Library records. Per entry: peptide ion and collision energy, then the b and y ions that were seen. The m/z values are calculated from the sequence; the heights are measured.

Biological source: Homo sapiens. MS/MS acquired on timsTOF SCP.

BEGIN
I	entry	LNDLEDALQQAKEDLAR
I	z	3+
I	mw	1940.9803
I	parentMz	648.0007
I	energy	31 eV
	343.161	367 b3
	359.240	385 y3
	401.725	449 y7 2+
	456.245	367 b4
	465.754	261 y8 2+
	474.267	793 y4
	529.783	771 y9 2+
	585.288	417 b5
	586.325	477 y10 2+
	603.310	519 y5
	621.844	519 y11 2+
	679.357	427 y12 2+
	700.315	211 b6
	731.405	179 y6
	734.868	1000 b13 2+
	743.878	449 y13 2+
	800.420	605 y14 2+
	802.442	408 y7
	857.934	542 y15 2+
	884.442	427 b16 2+
	914.955	220 y16 2+
	930.500	316 y8
	1058.559	284 y9
	1171.643	261 y10
	1357.707	330 y12
END

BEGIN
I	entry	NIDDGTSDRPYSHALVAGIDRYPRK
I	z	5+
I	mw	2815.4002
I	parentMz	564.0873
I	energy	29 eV
	228.134	528 b2
	360.219	861 y5 2+
	400.267	456 y3
	502.785	533 y8 2+
	538.304	767 y9 2+
	587.838	778 y10 2+
	644.380	594 y11 2+
	679.899	556 y12 2+
	719.431	344 y5
	729.816	600 b13 2+
	748.428	1000 y13 2+
	791.944	567 y14 2+
	1582.881	50 y14
END

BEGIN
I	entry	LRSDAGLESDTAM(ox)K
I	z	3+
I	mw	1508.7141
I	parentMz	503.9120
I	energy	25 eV
	294.148	125 y2
	365.185	110 y3
	466.233	705 y4
	472.251	770 b4
	543.289	330 b5
	581.260	480 y5
	600.310	1000 b6
	668.292	465 y6
	713.394	450 b7
	797.335	320 y7
	842.437	590 b8
END

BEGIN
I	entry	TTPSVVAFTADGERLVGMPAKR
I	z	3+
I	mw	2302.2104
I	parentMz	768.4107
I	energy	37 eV
	387.187	556 b4
	436.263	241 y8 2+
	486.256	349 b5
	585.324	168 b6
	607.345	625 y11 2+
	656.361	315 b7
	659.366	332 y6
	664.859	479 y12 2+
	750.901	483 y14 2+
	758.434	276 y7
	824.435	1000 y15 2+
	859.954	539 y16 2+
	909.488	310 y17 2+
	959.022	483 y18 2+
	1002.538	319 y19 2+
	1051.065	345 y20 2+
END

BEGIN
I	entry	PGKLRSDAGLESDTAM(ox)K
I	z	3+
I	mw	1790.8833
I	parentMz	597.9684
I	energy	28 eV
	320.200	935 b6 2+
	413.233	741 b8 2+
	455.713	65 y8 2+
	466.233	459 y4
	498.285	1000 b10 2+
	562.807	941 b11 2+
	581.260	265 y5
	606.323	53 b12 2+
	663.836	917 b13 2+
	668.292	241 y6
	698.822	318 y13 2+
	749.878	388 b15 2+
	755.364	706 y14 2+
	797.335	447 y7
	823.396	594 b16 2+
	825.458	459 b8
	847.923	535 y16 2+
	882.479	271 b9
	967.440	241 y9
	995.563	318 b10
	1038.477	429 y10
END

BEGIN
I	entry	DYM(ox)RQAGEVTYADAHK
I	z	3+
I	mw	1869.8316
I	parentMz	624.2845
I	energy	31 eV
	470.236	646 y4
	484.201	1000 b8 2+
	541.273	685 y5
	581.280	897 y11 2+
	582.234	575 b4
	584.259	756 b10 2+
	704.336	583 y6
	805.384	685 y7
	904.452	362 y8
END

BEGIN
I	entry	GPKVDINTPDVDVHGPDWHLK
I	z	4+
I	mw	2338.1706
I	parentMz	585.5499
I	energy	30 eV
	382.245	534 b4
	397.256	541 y3
	413.227	767 b8 2+
	495.251	582 y8 2+
	497.272	589 b5
	583.335	473 y4
	610.356	247 b6
	709.347	603 y12 2+
	724.399	1000 b7
	757.873	130 y13 2+
	795.415	699 y6
	808.397	665 y14 2+
	825.446	651 b8
	852.436	527 y7
	989.495	226 y8
END

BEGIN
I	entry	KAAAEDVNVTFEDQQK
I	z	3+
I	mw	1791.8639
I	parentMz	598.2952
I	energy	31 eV
	271.176	273 b3
	342.214	35 b4
	343.179	362 b7 2+
	397.688	137 y6 2+
	400.201	319 b8 2+
	403.230	327 y3
	448.211	330 y7 2+
	449.735	233 b9 2+
	471.256	263 b5
	500.259	300 b10 2+
	518.257	316 y4
	586.283	520 b6
	647.299	646 y5
	685.352	123 b7
	794.368	504 y6
	799.394	1000 b8
	823.886	290 b15 2+
	895.416	429 y7
	898.463	166 b9
	994.484	91 y8
	999.511	158 b10
	1108.527	89 y9
END

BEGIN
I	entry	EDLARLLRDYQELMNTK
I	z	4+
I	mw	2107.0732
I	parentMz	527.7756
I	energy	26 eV
	362.203	913 y3
	493.244	428 y4
	606.328	397 y5
	623.333	1000 b10 2+
	687.362	698 b11 2+
	735.371	484 y6
	751.884	222 b12 2+
END

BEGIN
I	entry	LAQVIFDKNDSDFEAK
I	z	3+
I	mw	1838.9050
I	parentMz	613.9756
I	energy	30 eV
	313.187	850 b3
	412.255	808 b4
	494.261	667 y4
	584.759	917 y10 2+
	658.294	567 y11 2+
	696.320	258 y6
	714.836	1000 y12 2+
	764.370	733 y13 2+
	828.399	800 y14 2+
	863.918	908 y15 2+
	1053.485	450 y9
END